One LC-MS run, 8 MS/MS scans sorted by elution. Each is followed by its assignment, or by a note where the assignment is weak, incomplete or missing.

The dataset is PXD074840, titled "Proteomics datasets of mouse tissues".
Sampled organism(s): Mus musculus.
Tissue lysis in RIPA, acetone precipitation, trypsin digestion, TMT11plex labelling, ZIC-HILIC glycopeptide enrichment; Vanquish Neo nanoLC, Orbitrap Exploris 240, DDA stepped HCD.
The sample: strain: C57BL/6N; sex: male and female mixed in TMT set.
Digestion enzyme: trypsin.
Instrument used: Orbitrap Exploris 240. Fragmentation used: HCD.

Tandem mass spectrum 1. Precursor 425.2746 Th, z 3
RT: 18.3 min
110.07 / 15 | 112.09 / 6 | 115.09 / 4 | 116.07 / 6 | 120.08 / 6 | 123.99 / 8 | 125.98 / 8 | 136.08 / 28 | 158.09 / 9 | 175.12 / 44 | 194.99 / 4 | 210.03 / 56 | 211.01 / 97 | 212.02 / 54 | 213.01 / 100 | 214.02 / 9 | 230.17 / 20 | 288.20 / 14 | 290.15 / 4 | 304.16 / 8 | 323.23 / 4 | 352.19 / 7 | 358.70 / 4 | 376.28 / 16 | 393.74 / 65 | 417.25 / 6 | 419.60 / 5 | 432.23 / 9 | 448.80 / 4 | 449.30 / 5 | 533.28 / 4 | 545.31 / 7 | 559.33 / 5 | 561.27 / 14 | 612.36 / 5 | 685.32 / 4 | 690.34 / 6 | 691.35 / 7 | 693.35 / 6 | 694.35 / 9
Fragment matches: no assignments
Peptide matches: no reliable match

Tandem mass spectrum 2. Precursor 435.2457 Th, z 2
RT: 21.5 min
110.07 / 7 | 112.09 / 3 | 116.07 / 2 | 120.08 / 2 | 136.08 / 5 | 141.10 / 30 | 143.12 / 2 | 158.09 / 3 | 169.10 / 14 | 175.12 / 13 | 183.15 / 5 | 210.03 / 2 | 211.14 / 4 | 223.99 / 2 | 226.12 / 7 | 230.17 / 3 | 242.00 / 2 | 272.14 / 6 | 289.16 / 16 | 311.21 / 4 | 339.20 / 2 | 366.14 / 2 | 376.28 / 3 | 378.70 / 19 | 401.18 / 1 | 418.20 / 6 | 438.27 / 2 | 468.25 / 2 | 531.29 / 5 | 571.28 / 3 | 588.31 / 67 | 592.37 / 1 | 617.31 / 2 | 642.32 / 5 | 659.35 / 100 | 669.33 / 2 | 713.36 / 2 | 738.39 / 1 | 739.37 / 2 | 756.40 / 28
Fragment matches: 289.16 y2 | 175.12 y1 | 272.14 y2-NH3 | 158.09 y1-NH3 | 112.09 imm R-NH3 | 468.25 b5
Peptide matches:
1. [Acetyl]-ALPGSLNR 60%

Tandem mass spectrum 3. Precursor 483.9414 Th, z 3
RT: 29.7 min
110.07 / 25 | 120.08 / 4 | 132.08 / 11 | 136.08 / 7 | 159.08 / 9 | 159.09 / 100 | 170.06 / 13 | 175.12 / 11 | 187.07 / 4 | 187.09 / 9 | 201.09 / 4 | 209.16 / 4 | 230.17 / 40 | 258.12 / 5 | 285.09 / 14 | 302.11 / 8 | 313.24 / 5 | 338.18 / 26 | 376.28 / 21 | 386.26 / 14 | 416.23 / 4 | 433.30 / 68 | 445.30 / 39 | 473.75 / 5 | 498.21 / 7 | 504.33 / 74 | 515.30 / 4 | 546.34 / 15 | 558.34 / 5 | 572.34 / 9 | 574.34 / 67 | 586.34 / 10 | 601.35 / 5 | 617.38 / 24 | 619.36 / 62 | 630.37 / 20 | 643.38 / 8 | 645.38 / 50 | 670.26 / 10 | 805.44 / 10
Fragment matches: no assignments
Peptide matches: no confident match

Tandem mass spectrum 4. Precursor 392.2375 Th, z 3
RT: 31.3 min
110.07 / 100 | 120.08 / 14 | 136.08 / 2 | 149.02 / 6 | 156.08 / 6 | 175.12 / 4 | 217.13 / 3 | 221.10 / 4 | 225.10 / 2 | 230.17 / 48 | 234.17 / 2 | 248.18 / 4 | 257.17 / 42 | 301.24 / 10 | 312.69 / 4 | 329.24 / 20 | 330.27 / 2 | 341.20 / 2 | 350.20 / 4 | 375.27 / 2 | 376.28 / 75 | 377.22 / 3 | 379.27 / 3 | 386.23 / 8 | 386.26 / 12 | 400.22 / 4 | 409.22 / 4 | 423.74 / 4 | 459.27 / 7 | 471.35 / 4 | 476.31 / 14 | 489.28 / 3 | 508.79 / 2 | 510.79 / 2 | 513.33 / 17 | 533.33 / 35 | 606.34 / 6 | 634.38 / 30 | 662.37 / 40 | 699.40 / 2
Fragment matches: 230.17 cleaved tag | 329.24 b1 | 120.08 imm F | 476.31 b2 | 301.24 a1 | 386.23 parent-H2O+++ | 175.12 y1 | 423.74 y6++ | 350.20 y5++ | 341.20 y5-H2O++ | 699.40 y5
Peptide matches:
1. [TMT6plex]-VFRPRDR 30%

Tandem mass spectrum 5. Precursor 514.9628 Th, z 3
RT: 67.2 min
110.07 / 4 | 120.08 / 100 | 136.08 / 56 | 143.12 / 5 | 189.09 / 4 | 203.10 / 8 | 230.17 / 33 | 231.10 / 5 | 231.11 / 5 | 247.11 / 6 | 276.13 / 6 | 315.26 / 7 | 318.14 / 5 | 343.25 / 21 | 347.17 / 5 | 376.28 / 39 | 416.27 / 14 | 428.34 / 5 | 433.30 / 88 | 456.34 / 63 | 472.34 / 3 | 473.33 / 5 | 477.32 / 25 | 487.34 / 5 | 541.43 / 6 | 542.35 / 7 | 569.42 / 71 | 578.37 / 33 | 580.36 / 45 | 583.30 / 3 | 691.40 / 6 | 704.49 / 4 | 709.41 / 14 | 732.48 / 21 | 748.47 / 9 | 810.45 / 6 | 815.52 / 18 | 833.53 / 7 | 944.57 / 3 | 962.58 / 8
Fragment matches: no assignments
Peptide matches: no confident match
Seems to contain ions of: [TMT6plex]-LLIYTEFGK[TMT6plex], charge 3, m/z 514.65; its peaks: 376.28 y1 | 433.30 y2 | 456.34 b2 | 569.42 b3 | 580.36 y3 | 709.41 y4 | 732.48 b4 | 810.45 y5 | 833.53 b5 | 962.58 b6

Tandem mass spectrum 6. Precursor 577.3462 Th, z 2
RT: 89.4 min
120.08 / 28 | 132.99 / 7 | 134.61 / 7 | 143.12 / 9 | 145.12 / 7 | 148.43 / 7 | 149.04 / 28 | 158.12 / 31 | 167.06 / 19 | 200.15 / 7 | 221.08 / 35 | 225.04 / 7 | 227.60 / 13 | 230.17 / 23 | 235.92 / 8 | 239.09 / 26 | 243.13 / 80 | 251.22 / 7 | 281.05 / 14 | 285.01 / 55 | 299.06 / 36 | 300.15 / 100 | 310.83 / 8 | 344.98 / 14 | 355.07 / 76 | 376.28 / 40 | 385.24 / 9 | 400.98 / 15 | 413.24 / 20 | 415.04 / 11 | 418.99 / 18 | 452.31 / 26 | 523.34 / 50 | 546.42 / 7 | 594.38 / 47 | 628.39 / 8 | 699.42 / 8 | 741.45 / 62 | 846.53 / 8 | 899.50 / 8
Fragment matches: no assignments
Peptide matches: no peptide assigned

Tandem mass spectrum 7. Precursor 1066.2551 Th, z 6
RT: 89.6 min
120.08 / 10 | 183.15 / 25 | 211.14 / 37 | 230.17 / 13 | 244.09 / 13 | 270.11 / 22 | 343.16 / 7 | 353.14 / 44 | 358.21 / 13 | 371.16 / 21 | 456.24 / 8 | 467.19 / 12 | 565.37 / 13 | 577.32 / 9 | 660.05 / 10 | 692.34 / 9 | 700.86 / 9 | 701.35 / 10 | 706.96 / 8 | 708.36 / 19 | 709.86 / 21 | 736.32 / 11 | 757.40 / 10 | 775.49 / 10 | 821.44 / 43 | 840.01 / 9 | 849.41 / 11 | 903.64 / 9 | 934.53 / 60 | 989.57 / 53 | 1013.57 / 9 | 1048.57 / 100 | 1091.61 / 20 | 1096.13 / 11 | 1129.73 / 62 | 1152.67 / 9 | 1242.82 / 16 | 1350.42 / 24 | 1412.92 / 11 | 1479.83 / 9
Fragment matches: no assignments
Peptide matches: no reliable match

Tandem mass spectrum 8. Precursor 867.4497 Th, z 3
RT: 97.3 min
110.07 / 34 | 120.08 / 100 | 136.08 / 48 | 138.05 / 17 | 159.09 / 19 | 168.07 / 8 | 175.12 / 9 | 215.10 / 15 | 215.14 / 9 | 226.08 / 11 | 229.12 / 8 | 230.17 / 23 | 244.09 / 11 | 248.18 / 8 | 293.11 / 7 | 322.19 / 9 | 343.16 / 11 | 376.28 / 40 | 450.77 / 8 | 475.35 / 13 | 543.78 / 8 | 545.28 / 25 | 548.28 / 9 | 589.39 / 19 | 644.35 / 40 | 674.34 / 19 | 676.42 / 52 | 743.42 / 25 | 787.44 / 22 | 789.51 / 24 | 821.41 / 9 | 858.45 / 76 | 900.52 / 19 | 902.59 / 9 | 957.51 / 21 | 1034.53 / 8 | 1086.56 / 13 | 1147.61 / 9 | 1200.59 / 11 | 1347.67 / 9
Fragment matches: no assignments
Peptide matches: unknown